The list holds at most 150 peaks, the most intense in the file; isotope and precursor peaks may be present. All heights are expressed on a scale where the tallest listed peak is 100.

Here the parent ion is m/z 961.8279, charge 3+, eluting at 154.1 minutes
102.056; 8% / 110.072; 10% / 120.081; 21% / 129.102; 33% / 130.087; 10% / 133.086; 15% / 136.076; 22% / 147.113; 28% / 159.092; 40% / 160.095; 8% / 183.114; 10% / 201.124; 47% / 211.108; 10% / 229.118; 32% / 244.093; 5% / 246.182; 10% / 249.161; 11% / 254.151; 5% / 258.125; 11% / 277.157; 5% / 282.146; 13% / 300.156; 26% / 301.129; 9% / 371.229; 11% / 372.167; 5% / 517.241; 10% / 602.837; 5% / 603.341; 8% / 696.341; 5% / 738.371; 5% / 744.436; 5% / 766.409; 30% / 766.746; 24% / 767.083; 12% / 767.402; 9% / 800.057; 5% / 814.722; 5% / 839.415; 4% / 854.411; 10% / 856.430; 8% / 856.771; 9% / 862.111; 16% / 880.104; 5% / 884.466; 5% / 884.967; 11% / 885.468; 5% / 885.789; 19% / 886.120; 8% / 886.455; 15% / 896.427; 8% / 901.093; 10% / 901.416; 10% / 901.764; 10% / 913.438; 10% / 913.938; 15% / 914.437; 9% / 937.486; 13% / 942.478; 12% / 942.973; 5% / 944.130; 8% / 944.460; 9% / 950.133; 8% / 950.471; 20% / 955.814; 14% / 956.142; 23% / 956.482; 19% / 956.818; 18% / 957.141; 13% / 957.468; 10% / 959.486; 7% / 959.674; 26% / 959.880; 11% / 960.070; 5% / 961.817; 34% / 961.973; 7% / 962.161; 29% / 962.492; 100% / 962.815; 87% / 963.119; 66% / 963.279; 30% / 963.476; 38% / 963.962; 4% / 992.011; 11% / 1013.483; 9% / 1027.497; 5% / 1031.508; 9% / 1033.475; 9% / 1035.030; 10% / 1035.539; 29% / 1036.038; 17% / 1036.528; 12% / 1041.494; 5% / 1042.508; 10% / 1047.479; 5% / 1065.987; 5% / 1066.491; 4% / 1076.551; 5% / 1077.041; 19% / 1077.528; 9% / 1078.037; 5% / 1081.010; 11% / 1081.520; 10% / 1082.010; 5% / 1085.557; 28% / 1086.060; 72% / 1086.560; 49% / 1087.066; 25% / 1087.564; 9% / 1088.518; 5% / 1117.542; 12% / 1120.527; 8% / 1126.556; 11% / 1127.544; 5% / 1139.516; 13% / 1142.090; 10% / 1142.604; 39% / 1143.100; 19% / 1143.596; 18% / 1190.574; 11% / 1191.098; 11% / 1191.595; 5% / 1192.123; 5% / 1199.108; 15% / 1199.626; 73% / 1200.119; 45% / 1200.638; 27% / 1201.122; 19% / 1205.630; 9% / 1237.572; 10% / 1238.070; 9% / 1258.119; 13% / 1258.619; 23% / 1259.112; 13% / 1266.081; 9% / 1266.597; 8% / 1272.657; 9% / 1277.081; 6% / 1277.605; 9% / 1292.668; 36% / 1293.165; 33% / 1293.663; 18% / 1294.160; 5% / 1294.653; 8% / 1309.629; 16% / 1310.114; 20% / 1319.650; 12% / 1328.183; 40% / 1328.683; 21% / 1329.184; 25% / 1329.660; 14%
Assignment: EVAWNLTSVDLVRASEAHC[Carbamidomethyl]HYVVVK isolated at M+1 - 45%; or EVAWN[Deamidated]LTSVDLVRASEAHC[Carbamidomethyl]HYVVVK - 45%
The 1 Da shift has two readings: isotope or deamidation.
Protein match: Peroxisomal acyl-coenzyme A oxidase 1 (ACOX1, Q15067) | Position in protein: 513-537 | Species: Homo sapiens | Measured neutral mass: 2882.462 Da (M+1 peak)
Fragment ions (best match): {"102.06": "a1", "110.07": "Imm-H", "129.10": "y1-H2O", "130.09": "y1-NH3", "136.08": "Imm-Y", "147.11": "y1", "159.09": "Imm-W", "160.10": "Imm-W isotope", "201.12": "a2", "211.11": "b2-H2O", "229.12": "b2", "246.18": "y2", "282.15": "b3-H2O", "300.16": "b3", "372.17": "int AWN", "696.34": "b6-NH3", "744.44": "y6", "884.47": "y15++", "884.97": "y15++ isotope", "885.47": "y15++ 2nd isotope", "955.81": "precursor-NH3+++", "956.14": "precursor-NH3+++ isotope", "956.48": "precursor-NH3+++ 2nd isotope", "956.82": "precursor-NH3+++ 3rd isotope", "1035.03": "y18++", "1035.54": "y18++ isotope", "1036.04": "y18++ 2nd isotope", "1076.55": "y19-H2O++", "1077.04": "y19-NH3++", "1085.56": "y19++", "1086.06": "y19++ isotope", "1086.56": "y19++ 2nd isotope", "1087.07": "y19++ 3rd isotope", "1142.09": "y20++", "1199.11": "y21++"}

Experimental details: The sample comes from Homo sapiens. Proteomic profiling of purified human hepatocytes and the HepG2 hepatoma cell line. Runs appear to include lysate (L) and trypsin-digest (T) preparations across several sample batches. Proteolytic enzyme: trypsin. Fragment ions were generated by HCD.